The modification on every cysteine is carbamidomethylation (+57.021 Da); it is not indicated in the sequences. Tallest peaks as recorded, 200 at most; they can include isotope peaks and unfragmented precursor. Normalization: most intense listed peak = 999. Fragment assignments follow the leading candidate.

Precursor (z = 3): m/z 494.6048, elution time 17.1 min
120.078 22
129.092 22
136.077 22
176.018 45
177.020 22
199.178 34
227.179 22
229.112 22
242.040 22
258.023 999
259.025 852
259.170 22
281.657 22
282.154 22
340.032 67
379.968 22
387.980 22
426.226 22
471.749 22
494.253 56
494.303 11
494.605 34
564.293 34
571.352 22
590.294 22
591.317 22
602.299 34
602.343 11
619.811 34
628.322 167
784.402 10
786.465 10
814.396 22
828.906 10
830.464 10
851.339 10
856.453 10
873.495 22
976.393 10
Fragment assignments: 628.322 [y11++], 199.178 [a2], 494.605 [precursor+++], 564.293 [y10++], 619.811 [y11-NH3++], 227.179 [b2], 426.226 [y4], 471.749 [y8++]
Possible sequences:
1) IIQNAQQLFHGGR (highly likely, 90%)
Mods: none
Chemical formula: C65H104N22O18
Monoisotopic mass: 1480.7899 Da
Precursor mass error: +1.8 ppm
Cleavages seen: 4 of 12
Measured neutral mass: 1480.793 Da
Residues the ladder does not order: N4-A5, Q6-F9, H10-R13

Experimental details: Conditions of this sample: organism: Schwanniomyces etchellsii; strain: CECT 11406; material: yeast cells. Protease: trypsin. The data come from TripleTOF 6600+.